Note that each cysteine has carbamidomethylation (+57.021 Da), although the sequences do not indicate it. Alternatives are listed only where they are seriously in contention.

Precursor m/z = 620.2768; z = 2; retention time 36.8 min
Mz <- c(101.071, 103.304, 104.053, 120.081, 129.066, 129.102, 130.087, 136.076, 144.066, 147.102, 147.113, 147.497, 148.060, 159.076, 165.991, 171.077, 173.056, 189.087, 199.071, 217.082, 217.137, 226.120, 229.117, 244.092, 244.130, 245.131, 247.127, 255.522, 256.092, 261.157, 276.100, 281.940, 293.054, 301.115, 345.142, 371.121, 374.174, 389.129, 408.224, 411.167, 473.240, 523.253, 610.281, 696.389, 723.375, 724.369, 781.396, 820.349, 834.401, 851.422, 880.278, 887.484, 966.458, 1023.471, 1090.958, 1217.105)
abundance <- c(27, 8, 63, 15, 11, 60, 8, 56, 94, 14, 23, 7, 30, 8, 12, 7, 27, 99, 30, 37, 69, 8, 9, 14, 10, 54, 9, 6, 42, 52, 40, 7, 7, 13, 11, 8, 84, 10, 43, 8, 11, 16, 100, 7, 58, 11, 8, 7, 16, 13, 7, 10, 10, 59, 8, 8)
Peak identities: y5 at 610.28, a2 at 189.09, y1-H2O at 129.10, y9 at 1023.47, y6 at 723.38, y2 at 261.16, y3 at 408.22, b3-H2O at 256.09, b2 at 217.08, b2-H2O at 199.07, immonium Q at 101.07, internal GD at 173.06, y1 at 147.11, y4 at 523.25, y7-NH3 at 834.40, immonium F at 120.08, internal DQ at 244.09, internal GDQ at 301.12, y7 at 851.42, y2-NH3 at 244.13, y8 at 966.46, b4 at 389.13, b4-H2O at 371.12, y1-NH3 at 130.09, internal TG at 159.08
Rank 1: DTGDQLSDFNK
ID confidence: 0.99
PTMs: none | Chemical formula: C51H78N14O22 | Monoisotopic mass: 1238.5415 Da | Protein: NH(3)-dependent NAD(+) synthetase (nadE, A0A9Q3LM05) | Organism: Bacillus amyloliquefaciens | Measured neutral mass: 1238.539 Da

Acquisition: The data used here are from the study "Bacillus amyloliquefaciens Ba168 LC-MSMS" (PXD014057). Sampled organism(s): Bacillus amyloliquefaciens. Sample conditions: strain: Ba168 (CGMCC 6462); material: culture supernatant proteins; medium: inorganic nitrogen medium (glucose, ammonium sulfate); time: 72 h; extract: ammonium sulfate precipitate, tryptic digest. Peptides were generated by digestion with trypsin. Measurements were performed with Q Exactive as the instrument.